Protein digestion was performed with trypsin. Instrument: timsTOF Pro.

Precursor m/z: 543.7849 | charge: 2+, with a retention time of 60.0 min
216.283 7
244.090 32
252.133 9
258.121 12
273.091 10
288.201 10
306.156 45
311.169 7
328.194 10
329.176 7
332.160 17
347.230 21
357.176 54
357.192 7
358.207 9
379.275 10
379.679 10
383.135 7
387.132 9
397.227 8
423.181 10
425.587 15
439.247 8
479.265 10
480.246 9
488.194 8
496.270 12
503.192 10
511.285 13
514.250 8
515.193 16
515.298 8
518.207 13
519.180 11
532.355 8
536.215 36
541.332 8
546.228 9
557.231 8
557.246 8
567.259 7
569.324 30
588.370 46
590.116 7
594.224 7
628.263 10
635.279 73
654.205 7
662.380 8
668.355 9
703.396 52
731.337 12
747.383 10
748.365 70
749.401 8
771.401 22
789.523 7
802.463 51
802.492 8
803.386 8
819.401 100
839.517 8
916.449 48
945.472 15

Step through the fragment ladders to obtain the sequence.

Precursor record: m/z 543.7849 | charge 2+ | neutral mass 1085.555 Da.

The y ions, taken from the C-terminus, build up from water plus a proton (19.018):
y2 306.156: +287.138 = a gap that may be M + R, or T + W (this step gives no order)
y4 536.215: +230.059 = maybe D + D
y5 635.279: +99.064 = V
y6 748.365: +113.086 = L/I
y7 819.401: +71.036 = A
y8 916.449: +97.048 = P
The whole peptide (MH+) lies 170.11 above the last y ion, matching a gap that may be A + V, or G + L/I (this step gives no order)

Partial sequence: [170.11 Da]PALV[230.059 Da][287.138 Da]. Mass does not tell L from I, so L stands for either.

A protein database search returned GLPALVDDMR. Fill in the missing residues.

170.11 = GL (calculated 170.106)
230.059 = DD (calculated 230.054)
287.138 = MR (calculated 287.142)
The whole peptide comes to 1085.554 Da, against 1085.555 measured.

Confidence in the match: high
Assigned peaks: {"306.156": "y2", "536.215": "y4", "635.279": "y5", "748.365": "y6", "819.401": "y7", "916.449": "y8", "518.207": "y4-18", "519.180": "y4-17", "731.337": "y6-17"}